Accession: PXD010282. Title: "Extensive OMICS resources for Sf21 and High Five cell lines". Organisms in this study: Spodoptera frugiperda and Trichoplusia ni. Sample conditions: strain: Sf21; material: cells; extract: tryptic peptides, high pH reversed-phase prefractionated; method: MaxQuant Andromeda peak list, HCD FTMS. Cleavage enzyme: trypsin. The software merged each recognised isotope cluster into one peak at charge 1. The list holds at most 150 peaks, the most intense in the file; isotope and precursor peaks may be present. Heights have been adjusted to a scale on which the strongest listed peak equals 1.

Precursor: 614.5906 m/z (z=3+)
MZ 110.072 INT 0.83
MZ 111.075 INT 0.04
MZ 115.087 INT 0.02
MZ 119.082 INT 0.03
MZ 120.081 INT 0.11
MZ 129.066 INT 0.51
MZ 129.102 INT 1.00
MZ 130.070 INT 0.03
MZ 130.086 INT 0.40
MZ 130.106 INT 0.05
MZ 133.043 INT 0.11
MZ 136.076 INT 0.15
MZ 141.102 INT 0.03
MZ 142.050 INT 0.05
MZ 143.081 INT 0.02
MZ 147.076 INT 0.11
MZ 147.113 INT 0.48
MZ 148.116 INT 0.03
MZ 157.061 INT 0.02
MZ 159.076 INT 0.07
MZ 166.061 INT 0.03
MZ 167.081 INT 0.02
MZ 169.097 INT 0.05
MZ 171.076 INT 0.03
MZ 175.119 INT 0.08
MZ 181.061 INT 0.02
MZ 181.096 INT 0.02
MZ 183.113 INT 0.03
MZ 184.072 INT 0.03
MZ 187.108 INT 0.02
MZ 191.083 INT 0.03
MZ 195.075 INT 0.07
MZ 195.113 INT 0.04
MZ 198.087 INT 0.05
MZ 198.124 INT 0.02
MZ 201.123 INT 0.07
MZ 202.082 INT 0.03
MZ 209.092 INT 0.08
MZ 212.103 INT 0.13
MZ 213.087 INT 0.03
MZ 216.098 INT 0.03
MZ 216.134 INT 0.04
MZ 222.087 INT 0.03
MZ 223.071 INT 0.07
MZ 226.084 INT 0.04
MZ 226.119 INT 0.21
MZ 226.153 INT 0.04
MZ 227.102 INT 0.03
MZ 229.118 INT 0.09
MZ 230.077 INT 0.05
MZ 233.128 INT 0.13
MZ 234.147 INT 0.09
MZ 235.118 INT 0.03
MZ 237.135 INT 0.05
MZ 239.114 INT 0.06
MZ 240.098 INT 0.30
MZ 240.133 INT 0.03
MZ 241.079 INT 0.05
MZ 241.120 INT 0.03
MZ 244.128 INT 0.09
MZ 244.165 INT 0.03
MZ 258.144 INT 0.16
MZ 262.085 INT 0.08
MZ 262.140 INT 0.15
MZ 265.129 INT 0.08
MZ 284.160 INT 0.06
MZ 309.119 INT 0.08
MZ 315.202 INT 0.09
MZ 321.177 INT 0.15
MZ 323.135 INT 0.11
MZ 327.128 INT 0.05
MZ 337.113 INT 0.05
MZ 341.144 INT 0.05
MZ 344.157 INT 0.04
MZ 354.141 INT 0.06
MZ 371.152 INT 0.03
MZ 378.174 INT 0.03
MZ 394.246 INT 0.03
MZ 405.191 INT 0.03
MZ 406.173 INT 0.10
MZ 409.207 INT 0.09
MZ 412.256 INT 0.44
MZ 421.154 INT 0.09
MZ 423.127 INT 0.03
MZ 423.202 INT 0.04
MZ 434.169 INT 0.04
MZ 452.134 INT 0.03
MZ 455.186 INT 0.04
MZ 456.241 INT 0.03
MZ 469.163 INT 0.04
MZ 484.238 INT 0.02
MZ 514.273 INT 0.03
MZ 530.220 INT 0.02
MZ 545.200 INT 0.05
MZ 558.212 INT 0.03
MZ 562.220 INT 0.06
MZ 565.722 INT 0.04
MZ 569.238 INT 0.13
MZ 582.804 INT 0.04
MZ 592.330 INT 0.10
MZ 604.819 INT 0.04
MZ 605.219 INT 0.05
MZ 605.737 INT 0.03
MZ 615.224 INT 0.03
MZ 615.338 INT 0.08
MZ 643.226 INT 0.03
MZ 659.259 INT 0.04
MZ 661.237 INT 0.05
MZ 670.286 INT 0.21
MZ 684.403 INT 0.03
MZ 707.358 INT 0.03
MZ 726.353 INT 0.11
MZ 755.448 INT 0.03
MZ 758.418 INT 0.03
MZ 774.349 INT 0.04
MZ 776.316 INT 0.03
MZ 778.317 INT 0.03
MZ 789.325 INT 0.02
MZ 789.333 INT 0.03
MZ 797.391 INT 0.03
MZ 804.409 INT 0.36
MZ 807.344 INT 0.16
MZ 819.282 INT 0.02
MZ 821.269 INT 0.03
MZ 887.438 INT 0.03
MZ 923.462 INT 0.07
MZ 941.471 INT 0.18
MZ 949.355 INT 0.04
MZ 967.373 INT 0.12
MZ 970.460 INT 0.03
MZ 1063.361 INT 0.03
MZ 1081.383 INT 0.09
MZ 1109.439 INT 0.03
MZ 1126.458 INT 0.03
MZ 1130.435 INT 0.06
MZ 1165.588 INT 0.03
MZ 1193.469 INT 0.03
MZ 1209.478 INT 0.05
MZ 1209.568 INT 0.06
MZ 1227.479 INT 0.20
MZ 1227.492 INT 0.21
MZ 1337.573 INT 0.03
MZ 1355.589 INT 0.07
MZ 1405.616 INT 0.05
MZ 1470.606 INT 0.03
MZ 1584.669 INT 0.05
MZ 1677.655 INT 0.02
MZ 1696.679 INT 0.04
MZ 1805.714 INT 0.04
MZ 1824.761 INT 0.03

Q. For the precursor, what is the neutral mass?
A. 1840.750 Da, the result of (m/z minus 1.00728) times 3.

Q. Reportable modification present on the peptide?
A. Yes. To report: carbamidomethylation on C8 and carbamidomethylation on C11.

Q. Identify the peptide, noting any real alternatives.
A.
- EQNDKPYC(+57.02)HTC(+57.02)FDK [99%]

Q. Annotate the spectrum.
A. y1 = 147.113 | y2 = 262.140 | y3 = 409.207 | y4 = 569.238 | y5 = 670.286 | y6 = 807.344 | y7 = 967.373 | y8 = 1130.435 | y8^2 = 565.722 | y9 = 1227.492 | y10 = 1355.589 | y11 = 1470.606 | y12 = 1584.669 | y1-H2O = 129.102 | y1-NH3 = 130.086 | y2-H2O = 244.128 | y6-H2O = 789.333 | y7-H2O = 949.355 | y9-H2O = 1209.478 | y9-NH3^2 = 605.737 | y10-H2O = 1337.573 | b2-H2O = 240.098 | b2-NH3 = 241.079 | b3-H2O = 354.141 | b4-H2O = 469.163 | a3 = 344.157 | int. PYC(+57.02) = 421.154 | int. PYC(+57.02)H = 558.212 | int. PYC(+57.02)HT = 659.259 | immonium H = 110.072 | immonium F = 120.081 | immonium C(cam) = 133.043 | immonium Y = 136.076 | immonium H isotope = 111.075 | y1-H2O isotope = 130.106 | y1 isotope = 148.116

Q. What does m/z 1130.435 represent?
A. What appears at m/z 1130.435 is y8, namely the last 8 residues (YCHTCFDK), charge 1+.

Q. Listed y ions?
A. y1, y2, y3, y4, y5, y6, y7, y8, y9, y10, y11 and y12.

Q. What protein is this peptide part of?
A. Paxillin isoform X1 (LOC118267284, A0A9R0EJ27, Spodoptera frugiperda), residues 604 to 617 (shared; other genes: 2).

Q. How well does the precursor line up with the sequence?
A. That is an error of -0.5 ppm, since the calculated m/z is 614.5909.